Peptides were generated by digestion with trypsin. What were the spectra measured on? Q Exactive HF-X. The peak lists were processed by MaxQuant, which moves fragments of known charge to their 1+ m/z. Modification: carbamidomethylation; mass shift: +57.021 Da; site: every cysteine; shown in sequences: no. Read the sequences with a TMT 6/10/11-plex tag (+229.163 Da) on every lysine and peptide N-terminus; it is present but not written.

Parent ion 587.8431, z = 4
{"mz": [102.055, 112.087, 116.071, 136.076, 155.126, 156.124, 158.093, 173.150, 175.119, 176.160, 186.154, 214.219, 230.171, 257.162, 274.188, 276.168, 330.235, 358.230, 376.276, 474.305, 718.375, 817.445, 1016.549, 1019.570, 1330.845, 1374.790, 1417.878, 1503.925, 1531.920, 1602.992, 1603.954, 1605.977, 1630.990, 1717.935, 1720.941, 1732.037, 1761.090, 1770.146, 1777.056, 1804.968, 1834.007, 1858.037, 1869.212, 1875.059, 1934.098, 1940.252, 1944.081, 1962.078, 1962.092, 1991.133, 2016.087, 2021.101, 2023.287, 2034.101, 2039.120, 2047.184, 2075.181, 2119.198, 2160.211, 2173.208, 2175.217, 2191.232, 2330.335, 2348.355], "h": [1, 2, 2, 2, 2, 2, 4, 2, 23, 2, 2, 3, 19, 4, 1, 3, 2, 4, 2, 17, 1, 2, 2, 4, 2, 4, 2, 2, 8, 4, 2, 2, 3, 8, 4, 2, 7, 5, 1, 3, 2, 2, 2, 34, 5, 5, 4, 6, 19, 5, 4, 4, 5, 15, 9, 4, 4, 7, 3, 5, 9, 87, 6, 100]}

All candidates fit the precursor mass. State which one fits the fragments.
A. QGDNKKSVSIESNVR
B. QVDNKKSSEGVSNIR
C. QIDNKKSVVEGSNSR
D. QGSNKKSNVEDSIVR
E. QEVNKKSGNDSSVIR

The answer is D, QGSNKKSNVEDSIVR. How many b and y ions does each candidate match? 6 for A, 4 for B, 3 for C, 15 for D and 6 for E.

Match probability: 99%
Marked peaks:
102.055 → immonium E
112.087 → immonium R-NH3
158.093 → y1-NH3
175.119 → y1
230.171 → cleaved tag
257.162 → y2-NH3
274.188 → y2
330.235 → a1
358.230 → b1
474.305 → y4
718.375 → y6
817.445 → y7
1330.845 → b6
1417.878 → b7
1503.925 → a8
1531.920 → b8
1602.992 → a9
1630.990 → b9
1858.037 → b11-NH3
1875.059 → b11
1934.098 → y13
1944.081 → b12-H2O
1962.092 → b12
1991.133 → y14
2047.184 → a13
2075.181 → b13
2348.355 → precursor